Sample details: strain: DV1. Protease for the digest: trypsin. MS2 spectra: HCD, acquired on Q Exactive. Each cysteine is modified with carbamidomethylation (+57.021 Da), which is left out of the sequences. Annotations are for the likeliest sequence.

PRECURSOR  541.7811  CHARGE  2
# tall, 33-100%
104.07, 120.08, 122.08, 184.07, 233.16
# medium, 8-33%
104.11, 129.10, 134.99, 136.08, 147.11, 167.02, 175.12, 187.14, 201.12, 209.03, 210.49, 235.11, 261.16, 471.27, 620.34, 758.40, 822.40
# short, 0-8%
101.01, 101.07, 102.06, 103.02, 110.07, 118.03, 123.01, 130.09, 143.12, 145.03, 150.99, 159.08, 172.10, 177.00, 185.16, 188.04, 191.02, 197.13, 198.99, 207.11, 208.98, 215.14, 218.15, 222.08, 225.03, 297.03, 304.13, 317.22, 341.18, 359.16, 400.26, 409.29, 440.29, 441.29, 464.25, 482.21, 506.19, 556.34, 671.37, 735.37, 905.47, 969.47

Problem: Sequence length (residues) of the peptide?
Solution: Length: 10 residues.

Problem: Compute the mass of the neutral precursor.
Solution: It is 1081.548 Da, since (m/z − 1.00728) × 2 gives that value.

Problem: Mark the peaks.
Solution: {"147.11": "y(1) +K", "218.15": "y(2) +A", "317.22": "y(3) +V", "464.25": "y(4) +M[+15.9949]", "620.34": "y(6) +GV", "735.37": "y(7) +D", "822.40": "y(8) +S", "969.47": "y(9) +F", "261.16": "b(2) +LF", "129.10": "y(1)-H2O", "130.09": "y(1)-NH3", "201.12": "y(2)-NH3", "400.26": "y(4)-CH4SO", "556.34": "y(6)-CH4SO", "671.37": "y(7)-CH4SO", "758.40": "y(8)-CH4SO", "905.47": "y(9)-CH4SO", "233.16": "a(2)", "304.13": "internal GVM[+15.9949]", "359.16": "internal SDGV", "120.08": "immonium F"}

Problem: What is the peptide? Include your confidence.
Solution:
  LFSDGVM[+15.9949]VAK | near certain

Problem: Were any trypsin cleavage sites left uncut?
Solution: No missed cleavages.